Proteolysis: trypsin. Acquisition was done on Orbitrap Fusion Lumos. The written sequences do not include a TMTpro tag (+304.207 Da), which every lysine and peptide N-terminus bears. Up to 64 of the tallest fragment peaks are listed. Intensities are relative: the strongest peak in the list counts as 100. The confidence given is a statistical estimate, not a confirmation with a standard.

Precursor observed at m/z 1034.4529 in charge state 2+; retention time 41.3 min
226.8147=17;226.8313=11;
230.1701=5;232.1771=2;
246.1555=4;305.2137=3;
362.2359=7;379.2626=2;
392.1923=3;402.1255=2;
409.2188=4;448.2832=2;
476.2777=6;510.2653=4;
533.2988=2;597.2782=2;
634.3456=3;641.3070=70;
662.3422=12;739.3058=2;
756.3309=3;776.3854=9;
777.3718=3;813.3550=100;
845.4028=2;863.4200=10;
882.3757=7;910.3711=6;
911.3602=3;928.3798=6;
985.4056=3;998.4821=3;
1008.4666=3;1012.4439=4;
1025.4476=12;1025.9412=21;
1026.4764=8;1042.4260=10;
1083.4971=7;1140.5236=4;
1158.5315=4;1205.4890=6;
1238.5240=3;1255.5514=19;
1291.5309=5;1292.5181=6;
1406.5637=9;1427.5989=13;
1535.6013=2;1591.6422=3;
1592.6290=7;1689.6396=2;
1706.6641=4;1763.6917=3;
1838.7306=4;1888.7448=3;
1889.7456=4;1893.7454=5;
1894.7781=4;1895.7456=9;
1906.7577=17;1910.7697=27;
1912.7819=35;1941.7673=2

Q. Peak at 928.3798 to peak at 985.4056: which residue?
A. Subtraction gives 57.0258, which matches the residue mass of glycine (G) (57.0215).

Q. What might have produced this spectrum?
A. GNGENSYGGN(+0.98)GDMTYAR - high

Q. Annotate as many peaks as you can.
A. 813.3550: y7+, 641.3070: y5+, 1025.9412: prec-NH3++, 1255.5514: b10+, 1427.5989: b12+, 1025.4476: prec-H2O++, 662.3422: b4+, 863.4200: b6+, 1042.4260: y10+, 776.3854: b5+, 1406.5637: y13+, 1026.4764: b7+, 362.2359: b1+, 1592.6290: y15+, 1083.4971: b8+, 928.3798: y8+, 476.2777: b2+, 1292.5181: y12+, 910.3711: y8-H2O+, 1205.4890: y11+, 1140.5236: b9+, 510.2653: y4+, 1706.6641: y16+, 246.1555: y2+, 409.2188: y3+, 756.3309: y6+, 985.4056: y9+, 634.3456: a4+, 911.3602: y8-NH3+, 1008.4666: b7-H2O+, 998.4821: a7+, 392.1923: y3-NH3+, 305.2137: cleaved tag, 1238.5240: b10-NH3+, 533.2988: b3+, 739.3058: y6-NH3+, 1689.6396: y16-NH3+, 448.2832: a2+, 1535.6013: y14+, 845.4028: b6-H2O+

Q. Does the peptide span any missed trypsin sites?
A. None were missed.

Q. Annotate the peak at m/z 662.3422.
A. That peak, m/z 662.3422, is b4+: the first 4 residues (GNGE), charge 1+.

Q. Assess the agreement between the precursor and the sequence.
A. m/z calculated: 1034.4535. Resulting error: -0.6 ppm.

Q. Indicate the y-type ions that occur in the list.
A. y2, y3, y4, y5, y6, y7, y8, y9, y10, y11, y12, y13, y14, y15 and y16.